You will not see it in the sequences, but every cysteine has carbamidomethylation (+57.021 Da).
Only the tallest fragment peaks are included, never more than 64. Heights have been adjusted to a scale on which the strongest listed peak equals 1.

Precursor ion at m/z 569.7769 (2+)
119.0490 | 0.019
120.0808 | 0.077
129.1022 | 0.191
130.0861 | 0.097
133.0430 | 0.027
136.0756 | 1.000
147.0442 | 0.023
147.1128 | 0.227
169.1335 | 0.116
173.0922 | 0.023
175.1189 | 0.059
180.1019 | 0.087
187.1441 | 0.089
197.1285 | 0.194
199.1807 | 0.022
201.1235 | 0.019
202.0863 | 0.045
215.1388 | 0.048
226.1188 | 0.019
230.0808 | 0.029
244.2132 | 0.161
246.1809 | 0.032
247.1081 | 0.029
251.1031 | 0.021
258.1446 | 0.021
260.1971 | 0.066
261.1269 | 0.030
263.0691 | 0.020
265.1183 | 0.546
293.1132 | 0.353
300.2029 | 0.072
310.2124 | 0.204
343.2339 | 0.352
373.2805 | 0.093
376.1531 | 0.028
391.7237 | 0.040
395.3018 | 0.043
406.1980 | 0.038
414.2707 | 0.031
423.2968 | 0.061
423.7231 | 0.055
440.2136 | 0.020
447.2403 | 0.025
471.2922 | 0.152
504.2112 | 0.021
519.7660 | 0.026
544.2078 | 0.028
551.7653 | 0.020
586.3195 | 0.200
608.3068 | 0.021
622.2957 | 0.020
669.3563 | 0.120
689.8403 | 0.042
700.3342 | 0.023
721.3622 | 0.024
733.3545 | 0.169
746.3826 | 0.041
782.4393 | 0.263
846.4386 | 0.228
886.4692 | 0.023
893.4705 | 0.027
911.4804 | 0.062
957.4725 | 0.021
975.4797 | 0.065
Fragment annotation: 147.11 (y1 +K), 246.18 (y2 +V), 343.23 (y3 +P), 414.27 (y4 +A), 471.29 (y5 +G), 586.32 (y6 +D), 733.35 (y7 +M[+15.9949]), 846.44 (y8 +L), 423.72 (y8²⁺), 975.48 (y9 +E), 293.11 (b2 +YE), 406.20 (b3 +L), 129.10 (y1-H2O), 130.09 (y1-NH3), 669.36 (y7-CH4SO), 782.44 (y8-CH4SO), 391.72 (y8-CH4SO²⁺), 911.48 (y9-CH4SO), 957.47 (y9-H2O), 265.12 (a2), 169.13 (int PV-CO), 197.13 (int PV), 226.12 (int GAP), 261.13 (int LM[+15.9949]), 263.07 (int M[+15.9949]D), 376.15 (int LM[+15.9949]D), 136.08 (Imm-Y)
Proposed peptide: YELM[+15.9949]DGAPVK (prob. 99%)
Mods: oxidation on M4; Calculated monoisotopic mass: 1137.5376 Da; Error: +1.4 ppm; Matched intensity: 73%; Cleavages seen: 9 of 9; Neutral mass: 1137.539 Da; Order not fixed by the main ion series: none

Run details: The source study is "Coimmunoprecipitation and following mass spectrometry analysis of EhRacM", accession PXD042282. Sample source (organism): Entamoeba histolytica HM-1:IMSS. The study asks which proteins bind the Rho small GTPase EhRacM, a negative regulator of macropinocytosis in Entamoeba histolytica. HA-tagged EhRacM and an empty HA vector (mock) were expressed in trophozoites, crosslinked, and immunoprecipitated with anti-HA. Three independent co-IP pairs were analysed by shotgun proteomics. Sample details: strain: HM-1:IMSS; material: trophozoites; genotype: HA-EhRacM overexpression; treatment: DSP crosslinking; medium: BIS medium; extract: anti-HA co-immunoprecipitation eluate. Digestion enzyme: trypsin. Analysis was carried out on Orbitrap Fusion Lumos.